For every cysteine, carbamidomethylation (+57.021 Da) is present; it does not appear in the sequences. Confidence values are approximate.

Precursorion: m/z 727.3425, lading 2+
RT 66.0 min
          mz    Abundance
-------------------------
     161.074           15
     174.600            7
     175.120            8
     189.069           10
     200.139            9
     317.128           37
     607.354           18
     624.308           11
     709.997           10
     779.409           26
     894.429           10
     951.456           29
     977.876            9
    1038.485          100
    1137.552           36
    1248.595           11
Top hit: GMQVSGDGDLYGVR
ID confidence: 0.99
Chemical formula: C60H96N18O22S | Theoretical neutral mass: 1452.6667 Da | Precursor error: +2.6 ppm | Intensity explained: 90% | Taxon: Ramazzottius varieornatus | Order taken from the database: G1-M2, G8-D9, L10-V13
Matched peaks: 161.074 is a2; 175.120 is y1; 189.069 is b2; 317.128 is b3; 607.354 is y5; 624.308 is y12-H2O++; 779.409 is y7; 894.429 is y8; 951.456 is y9; 1038.485 is y10; 1137.552 is y11; 1248.595 is y12-NH3

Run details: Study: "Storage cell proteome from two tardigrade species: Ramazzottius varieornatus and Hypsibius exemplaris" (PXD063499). Species in the dataset: Ramazzottius varieornatus and Hypsibius exemplaris. Sample details: material: storage cells; treatment: starved 48 h. Proteins were subjected to digestion with trypsin. Acquisition details: instrument Orbitrap Exploris 480, fragmentation HCD.